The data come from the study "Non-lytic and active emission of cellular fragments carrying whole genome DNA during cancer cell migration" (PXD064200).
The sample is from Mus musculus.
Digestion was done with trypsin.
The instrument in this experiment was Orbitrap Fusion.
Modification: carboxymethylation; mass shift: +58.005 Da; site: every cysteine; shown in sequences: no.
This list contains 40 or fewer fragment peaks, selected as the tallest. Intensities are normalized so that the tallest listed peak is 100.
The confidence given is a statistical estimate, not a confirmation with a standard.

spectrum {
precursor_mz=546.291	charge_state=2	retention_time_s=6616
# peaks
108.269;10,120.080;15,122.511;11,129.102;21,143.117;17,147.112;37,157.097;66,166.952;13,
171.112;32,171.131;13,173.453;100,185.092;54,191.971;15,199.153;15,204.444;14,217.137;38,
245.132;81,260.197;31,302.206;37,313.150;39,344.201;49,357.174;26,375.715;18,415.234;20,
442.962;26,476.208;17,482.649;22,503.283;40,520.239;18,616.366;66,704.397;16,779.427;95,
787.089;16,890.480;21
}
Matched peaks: y1 147.112, y2 260.197, y4 503.283, y5 616.366, y6 779.427, b2 185.092, b3 313.150, b4 476.208, y1-H2O 129.102, a2 157.097, internal LNE 357.174, internal YLNE 520.239
Putative peptide: (fo)-GVQYLNEIK
Posterior probability: 85%
PTMs: formylation on the N-terminus
Elemental formula: C49H78N12O16
Calculated monoisotopic mass: 1090.5659 Da
Intensity explained: 46%
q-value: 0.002
Organism: Mus musculus
Neutral mass: 1090.567 Da
Stretches of unproven order: G1-V2, N6-E7